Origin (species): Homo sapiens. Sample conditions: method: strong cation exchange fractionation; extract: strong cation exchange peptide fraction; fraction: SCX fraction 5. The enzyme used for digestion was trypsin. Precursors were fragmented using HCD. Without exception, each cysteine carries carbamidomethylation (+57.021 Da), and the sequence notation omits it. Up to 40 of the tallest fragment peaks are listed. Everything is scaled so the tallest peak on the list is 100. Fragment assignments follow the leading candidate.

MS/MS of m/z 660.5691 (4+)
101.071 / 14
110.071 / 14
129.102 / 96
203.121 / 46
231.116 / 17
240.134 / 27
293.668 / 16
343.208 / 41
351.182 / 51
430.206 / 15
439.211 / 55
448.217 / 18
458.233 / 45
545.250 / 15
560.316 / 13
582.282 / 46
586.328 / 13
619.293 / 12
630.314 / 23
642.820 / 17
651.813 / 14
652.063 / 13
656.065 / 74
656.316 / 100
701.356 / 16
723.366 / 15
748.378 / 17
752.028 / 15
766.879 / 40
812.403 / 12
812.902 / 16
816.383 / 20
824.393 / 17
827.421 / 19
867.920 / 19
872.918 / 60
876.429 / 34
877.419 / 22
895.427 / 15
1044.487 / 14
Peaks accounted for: y3 +APR 343.21; y4 +D 458.23; y5 +K 586.33; y5++ 293.67; y6 +D 701.36; y6++ 351.18; y7 +D 816.38; y9 +EV 1044.49; y11++ +SK 630.31; y13++ +SV 723.37; y14++ +S 766.88; y15++ +D 824.39; y16++ +P 872.92; y16+++ 582.28; b7 895.43; b7++ 448.22; b2-H2O 240.13; b6-H2O 748.38; b7-H2O 877.42; b7-H2O++ 439.21; b9-H2O++ 545.25; prec-H2O++++ 656.07; prec-NH3++++ 656.32; Imm-H 110.07
ID: EKEHNKEPDSSVSKEVDDKDAPR (prob. 0.99)
Cleavages seen: 11 of 22
Protein match: Splicing regulatory glutamine/lysine-rich protein 1 (SREK1, Q8WXA9)
Taxon: Homo sapiens
Precursor neutral mass: 2638.247 Da